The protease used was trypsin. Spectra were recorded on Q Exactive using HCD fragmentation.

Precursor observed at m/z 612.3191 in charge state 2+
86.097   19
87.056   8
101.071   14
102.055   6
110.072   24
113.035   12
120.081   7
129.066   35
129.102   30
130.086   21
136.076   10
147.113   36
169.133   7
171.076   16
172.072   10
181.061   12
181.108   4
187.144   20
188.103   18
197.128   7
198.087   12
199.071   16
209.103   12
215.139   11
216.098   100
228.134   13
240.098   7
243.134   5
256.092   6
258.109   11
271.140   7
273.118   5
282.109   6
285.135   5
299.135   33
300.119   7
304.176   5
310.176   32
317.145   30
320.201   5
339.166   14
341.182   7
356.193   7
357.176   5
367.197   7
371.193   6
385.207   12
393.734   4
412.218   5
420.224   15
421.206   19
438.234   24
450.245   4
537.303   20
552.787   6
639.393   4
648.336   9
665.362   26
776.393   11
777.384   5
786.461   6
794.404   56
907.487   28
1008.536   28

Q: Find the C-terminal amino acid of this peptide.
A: K (lysine).

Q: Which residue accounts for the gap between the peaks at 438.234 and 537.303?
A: The gap comes to 99.069. The residue that fits is valine (V), residue mass 99.068.

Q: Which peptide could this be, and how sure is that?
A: TNTLEQVQYK 99%

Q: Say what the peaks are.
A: 86.10 imm. L/I, 87.06 imm. N, 101.07 imm. Q, 102.06 imm. E, 129.10 y(1)-H2O, 130.09 y(1)-NH3, 136.08 imm. Y, 147.11 y(1), 187.14 int TL-CO, 188.10 a(2), 197.13 int TL-H2O, 198.09 b(2)-H2O, 199.07 b(2)-NH3, 215.14 int TL, 216.10 b(2), 228.13 int QV, 240.10 int EQ-H2O, 243.13 int LE, 258.11 int EQ, 299.14 b(3)-H2O, 300.12 b(3)-NH3, 310.18 y(2), 317.15 b(3), 339.17 int EQV-H2O, 356.19 int QVQ, 357.18 int EQV, 371.19 int LEQ, 412.22 b(4)-H2O, 420.22 y(3)-H2O, 421.21 y(3)-NH3, 438.23 y(3), 537.30 y(4), 552.79 y(9)-H2O²⁺, 648.34 y(5)-NH3, 665.36 y(5), 776.39 y(6)-H2O, 777.38 y(6)-NH3, 794.40 y(6), 907.49 y(7), 1008.54 y(8)